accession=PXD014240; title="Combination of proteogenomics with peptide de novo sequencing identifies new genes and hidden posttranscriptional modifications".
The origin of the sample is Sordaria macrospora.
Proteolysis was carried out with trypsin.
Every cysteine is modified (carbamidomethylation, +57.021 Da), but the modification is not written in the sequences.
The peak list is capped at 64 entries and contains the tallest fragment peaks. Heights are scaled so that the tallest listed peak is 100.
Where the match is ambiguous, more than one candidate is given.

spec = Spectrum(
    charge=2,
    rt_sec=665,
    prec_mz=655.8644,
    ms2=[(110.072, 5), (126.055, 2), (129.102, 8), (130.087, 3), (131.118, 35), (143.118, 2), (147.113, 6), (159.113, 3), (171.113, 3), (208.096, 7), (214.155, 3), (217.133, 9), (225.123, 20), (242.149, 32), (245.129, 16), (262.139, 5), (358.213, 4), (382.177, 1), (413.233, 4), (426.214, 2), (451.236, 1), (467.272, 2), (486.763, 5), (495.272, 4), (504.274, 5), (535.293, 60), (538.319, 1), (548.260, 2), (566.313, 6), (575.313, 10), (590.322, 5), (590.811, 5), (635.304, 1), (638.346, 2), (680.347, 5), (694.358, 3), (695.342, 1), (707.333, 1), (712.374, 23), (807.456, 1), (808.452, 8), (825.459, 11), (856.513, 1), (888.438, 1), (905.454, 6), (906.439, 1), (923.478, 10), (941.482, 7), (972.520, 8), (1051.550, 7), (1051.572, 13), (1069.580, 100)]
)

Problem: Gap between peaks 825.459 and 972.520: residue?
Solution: The peaks are 147.061 apart, matching phenylalanine (F) with residue mass 147.068.

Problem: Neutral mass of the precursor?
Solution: M = (m/z − 1.00728) × 2 = 1309.714 Da.

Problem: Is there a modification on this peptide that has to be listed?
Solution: The answer is no.

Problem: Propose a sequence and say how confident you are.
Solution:
1. LQPFIHANKDK	99%

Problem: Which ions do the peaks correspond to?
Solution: y1 at 147.113; y2 at 262.139; y4 at 504.274; y5 at 575.313; y6 at 712.374; y7 at 825.459; y7(2+) at 413.233; y8 at 972.520; y8(2+) at 486.763; y9 at 1069.580; y9(2+) at 535.293; b2 at 242.149; b7 at 807.456; y1-H2O at 129.102; y1-NH3 at 130.087; y6-H2O at 694.358; y6-NH3 at 695.342; y9-H2O at 1051.572; y10-H2O(2+) at 590.322; y10-NH3(2+) at 590.811; b2-NH3 at 225.123; a2 at 214.155; int(PF-CO) at 217.133; int(PF) at 245.129; int(PFI) at 358.213; int(PFIH) at 495.272; int(PFIHAN) at 680.347; imm. H at 110.072

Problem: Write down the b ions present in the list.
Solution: b2 and b7.

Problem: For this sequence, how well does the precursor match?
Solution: The calculated value is m/z 655.8644, and the resulting error is 0.0 ppm.

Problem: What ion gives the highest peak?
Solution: The ion observed at m/z 1069.580 is y9. It represents the last 9 residues (PFIHANKDK), charge 1+.